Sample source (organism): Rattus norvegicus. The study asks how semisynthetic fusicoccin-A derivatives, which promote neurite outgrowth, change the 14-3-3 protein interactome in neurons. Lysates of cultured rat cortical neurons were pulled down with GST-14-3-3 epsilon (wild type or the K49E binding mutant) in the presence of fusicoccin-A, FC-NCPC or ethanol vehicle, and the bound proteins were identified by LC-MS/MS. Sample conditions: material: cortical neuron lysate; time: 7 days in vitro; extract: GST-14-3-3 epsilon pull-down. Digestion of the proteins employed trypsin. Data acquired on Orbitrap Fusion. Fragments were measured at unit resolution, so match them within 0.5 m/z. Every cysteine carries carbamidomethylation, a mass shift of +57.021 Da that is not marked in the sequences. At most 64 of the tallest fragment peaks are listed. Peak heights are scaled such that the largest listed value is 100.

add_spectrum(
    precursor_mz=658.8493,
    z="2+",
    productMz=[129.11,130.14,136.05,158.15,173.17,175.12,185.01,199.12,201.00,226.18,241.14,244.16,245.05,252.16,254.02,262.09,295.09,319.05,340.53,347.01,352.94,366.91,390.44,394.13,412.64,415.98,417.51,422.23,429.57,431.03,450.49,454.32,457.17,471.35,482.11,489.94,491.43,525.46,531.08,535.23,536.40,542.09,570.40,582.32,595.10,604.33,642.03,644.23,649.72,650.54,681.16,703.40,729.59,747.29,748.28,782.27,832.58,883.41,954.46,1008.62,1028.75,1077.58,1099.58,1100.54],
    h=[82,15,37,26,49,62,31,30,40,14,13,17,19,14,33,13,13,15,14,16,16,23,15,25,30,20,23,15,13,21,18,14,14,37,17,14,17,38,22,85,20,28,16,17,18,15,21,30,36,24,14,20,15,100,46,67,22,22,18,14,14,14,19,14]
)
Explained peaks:
mz,ion
175.12,y1
262.09,y2
535.23,y5
747.29,y7
201.00,b2
471.35,b4
570.40,b5
782.27,b7
883.41,b8
954.46,b9
244.16,y2-H2O
245.05,y2-NH3
1099.58,y10-NH3
454.32,b4-NH3
173.17,a2
649.72,prec-H2O^2+
536.40,y5 13C
748.28,y7 13C
1100.54,y10-NH3 13C
Match: SLNRVPDTATSR
Posterior probability: 0.99
Not ruled out: -
PTMs: none
Chemical formula: C53H93N19O20
Intensity explained: 42%
Bond coverage: 8 of 11
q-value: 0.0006
Source protein: Neuron navigator 3 (Nav3, A0A8I6ANV3)
Residues: 853-864
Order not fixed by the main ion series: S1-L2, N3-R4, P6-D7